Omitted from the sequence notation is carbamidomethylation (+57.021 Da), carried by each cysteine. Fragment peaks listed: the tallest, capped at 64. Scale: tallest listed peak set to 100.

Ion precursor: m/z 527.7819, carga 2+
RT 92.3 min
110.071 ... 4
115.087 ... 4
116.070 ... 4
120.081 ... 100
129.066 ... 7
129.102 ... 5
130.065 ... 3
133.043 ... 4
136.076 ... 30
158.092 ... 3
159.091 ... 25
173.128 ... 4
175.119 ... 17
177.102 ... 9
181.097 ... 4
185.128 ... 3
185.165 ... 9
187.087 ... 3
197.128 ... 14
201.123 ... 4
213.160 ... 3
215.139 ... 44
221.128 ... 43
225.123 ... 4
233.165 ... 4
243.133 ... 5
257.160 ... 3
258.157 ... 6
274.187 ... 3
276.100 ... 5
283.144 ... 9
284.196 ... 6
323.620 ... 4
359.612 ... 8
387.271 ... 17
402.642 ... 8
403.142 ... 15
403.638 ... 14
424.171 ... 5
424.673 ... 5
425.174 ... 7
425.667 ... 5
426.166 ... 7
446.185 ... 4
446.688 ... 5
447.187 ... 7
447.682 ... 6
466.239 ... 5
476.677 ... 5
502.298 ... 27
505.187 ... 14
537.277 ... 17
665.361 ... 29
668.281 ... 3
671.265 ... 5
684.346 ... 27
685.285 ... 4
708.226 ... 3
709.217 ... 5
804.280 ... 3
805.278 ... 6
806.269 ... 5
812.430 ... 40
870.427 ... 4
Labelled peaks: y1 = 175.119; y2 = 274.187; y3 = 387.271; y4 = 502.298; y5 = 665.361; y6 = 812.430; b2 = 243.133; y1-NH3 = 158.092; y2-NH3 = 257.160; b2-H2O = 225.123; a2 = 215.139; LV-CO internal = 185.165; LV internal = 213.160; FYD internal = 426.166; immonium F = 120.081; immonium Y = 136.076
Top candidate: EIFYDLVR
Certainty: secure
Modifications: none
Chemical formula: C50H75N11O14
Monoisotopic mass: 1053.5495 Da
Precursor error: -0.2 ppm
Explained intensity: 48%
Bonds covered: 6 of 7

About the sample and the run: The sample comes from Bos taurus. Rod outer segments in LiP buffer, calmodulin titration, 5 min proteinase K or water, boiled, deoxycholate, TCEP/iodoacetamide, trypsin/Lys-C, C18 cleanup; Easy-nLC 1200 C18 120 min gradient, Orbitrap Exploris 480, 41-window DIA; pooled DDA for library. Sample details: material: rod outer segment membranes. The peptides come from proteins digested with trypsin. Acquisition details: instrument Orbitrap Exploris 480, fragmentation HCD.